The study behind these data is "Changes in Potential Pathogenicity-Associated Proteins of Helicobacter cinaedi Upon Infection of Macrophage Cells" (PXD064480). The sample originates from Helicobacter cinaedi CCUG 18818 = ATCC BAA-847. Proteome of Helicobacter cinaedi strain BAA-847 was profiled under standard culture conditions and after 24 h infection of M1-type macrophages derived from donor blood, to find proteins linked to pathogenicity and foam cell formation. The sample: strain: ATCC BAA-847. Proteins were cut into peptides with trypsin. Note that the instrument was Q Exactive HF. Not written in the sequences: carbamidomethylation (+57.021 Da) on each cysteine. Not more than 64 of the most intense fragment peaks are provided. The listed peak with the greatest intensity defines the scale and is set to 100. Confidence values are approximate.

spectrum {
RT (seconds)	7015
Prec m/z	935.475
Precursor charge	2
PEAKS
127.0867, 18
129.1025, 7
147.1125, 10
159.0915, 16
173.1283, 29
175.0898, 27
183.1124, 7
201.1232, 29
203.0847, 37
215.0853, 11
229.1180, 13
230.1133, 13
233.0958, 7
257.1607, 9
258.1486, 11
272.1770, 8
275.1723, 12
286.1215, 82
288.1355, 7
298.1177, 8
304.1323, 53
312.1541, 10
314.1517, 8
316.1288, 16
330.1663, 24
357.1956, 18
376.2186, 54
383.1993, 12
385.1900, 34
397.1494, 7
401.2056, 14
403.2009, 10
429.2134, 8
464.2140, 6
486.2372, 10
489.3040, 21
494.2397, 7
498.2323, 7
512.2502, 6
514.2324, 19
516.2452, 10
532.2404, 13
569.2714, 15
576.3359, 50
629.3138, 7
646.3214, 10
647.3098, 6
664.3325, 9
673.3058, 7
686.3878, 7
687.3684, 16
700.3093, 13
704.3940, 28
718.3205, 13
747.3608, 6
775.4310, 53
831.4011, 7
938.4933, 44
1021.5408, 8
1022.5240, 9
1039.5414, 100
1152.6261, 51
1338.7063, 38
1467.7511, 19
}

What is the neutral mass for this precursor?
With 1.00728 as the proton mass, (m/z − 1.00728) × 2 = 1868.935 Da.

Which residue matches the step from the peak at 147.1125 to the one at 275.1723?
Gap: 128.0598 | Match: glutamine (Q) | Residue mass: 128.0586

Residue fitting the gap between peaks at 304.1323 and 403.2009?
The difference is 99.0686, which corresponds to valine (V), residue mass 99.0684.

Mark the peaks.
147.1125  y1 +K
275.1723  y2 +Q
376.2186  y3 +T
489.3040  y4 +L
576.3359  y5 +S
704.3940  y6 +Q
775.4310  y7 +A
938.4933  y8 +Y
1039.5414  y9 +T
1152.6261  y10 +I
1338.7063  y11 +W
1467.7511  y12 +E
203.0847  b2 +AM
304.1323  b3 +T
403.2009  b4 +V
532.2404  b5 +E
718.3205  b6 +W
831.4011  b7 +I
129.1025  y1-H2O
257.1607  y2-H2O
686.3878  y6-H2O
687.3684  y6-NH3
1022.5240  y9-NH3
286.1215  b3-H2O
385.1900  b4-H2O
514.2324  b5-H2O
700.3093  b6-H2O
175.0898  a2
173.1283  int. TV-CO
183.1124  int. TV-H2O
201.1232  int. TV
215.0853  int. MT-H2O
229.1180  int. VE
230.1133  int. TQ
233.0958  int. MT
288.1355  int. EW-CO
298.1177  int. EW-H2O
312.1541  int. TVE-H2O
316.1288  int. EW
330.1663  int. TVE
429.2134  int. EWI
464.2140  int. TYAQ
516.2452  int. TVEW
159.0915  immonium W

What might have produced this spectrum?
AMTVEWITYAQSLTQK (prob. 99%)

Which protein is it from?
5-methyltetrahydropteroyltriglutamate--homocysteine S-methyltransferase (metE, A0AAI8QHW5), residues 530 to 545.

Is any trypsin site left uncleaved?
No.